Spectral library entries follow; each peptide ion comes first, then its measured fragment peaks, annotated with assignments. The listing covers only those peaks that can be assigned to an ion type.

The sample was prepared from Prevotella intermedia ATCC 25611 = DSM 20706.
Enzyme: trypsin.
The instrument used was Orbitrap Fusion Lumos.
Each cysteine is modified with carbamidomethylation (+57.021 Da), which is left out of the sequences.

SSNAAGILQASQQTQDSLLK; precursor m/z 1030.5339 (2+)
186.0867	12	internal-NA
242.1494	19	internal-LQ
260.1966	16	y2
289.1139	29	b3
314.1457	12	internal-NAAG
332.1562	12	a4
342.1406	13	b4-H2O
360.1510	45	b4
413.1775	13	b5-H2O
431.1882	19	b5
460.3126	31	y4
470.1989	29	b6-H2O
471.1838	23	b6-NH3
488.2095	33	b6
573.2988	16	a7
575.3393	21	y5
583.2831	19	b7-H2O
584.2679	28	b7-NH3
601.2937	38	b7
703.3975	21	y6
804.4453	48	y7
915.4783	12	y8-NH3
932.5037	25	y8
1043.5375	14	y9-NH3
1060.5621	19	y9
1147.5936	79	y10
1218.6304	91	y11
1328.6743	12	y12-H2O
1329.6653	46	y12-NH3
1346.6892	55	y12
1459.7720	100	y13
1629.8773	41	y15
1700.9132	14	y16
P(correct): 99%

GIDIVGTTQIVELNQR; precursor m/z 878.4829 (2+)
143.1179	9	a2
171.1125	17	b2
175.1181	6	y1
201.1230	8	internal-ID-CO
229.1187	12	internal-ID
286.1397	76	b3
371.2297	24	a4
385.2089	17	internal-DIVG
399.2241	18	b4
417.2200	10	y3
530.3039	19	y4
659.3461	24	y5
758.4152	26	y6
871.4990	28	y7
999.5563	19	y8
1100.6090	31	y9
1201.6522	18	y10
1240.6581	9	y11-H2O
1258.6737	100	y11
1357.7416	32	y12
1358.7418	34	y12 M+1
P(correct): 99%

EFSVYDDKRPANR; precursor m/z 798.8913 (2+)
175.1183	13	y1
249.1226	8	a2
277.1173	5	b2
346.1387	12	b3-H2O
362.7137	5	y6-NH3++
364.1495	10	b3
371.2268	81	y6++
428.7400	37	y7++
445.2077	7	b4-H2O
457.2511	25	y4
559.2719	3	y9-NH3++
567.7845	3	y9++
617.3185	4	y10++
652.3245	3	y11-NH3++
660.8362	3	y11++
661.3360	5	y11++ M+1
724.4216	7	y6-NH3
734.3691	18	y12++
741.4464	29	y6
789.8848	86	parent-H2O++
790.3831	100	parent-NH3++
839.4457	5	y7-NH3
856.3333	7	b7
856.4749	4	y7
954.4706	7	y8-NH3
1117.5375	12	y9-NH3
1122.5182	4	b9-H2O
1140.5298	8	b9
1422.6613	7	b12
P(correct): 99%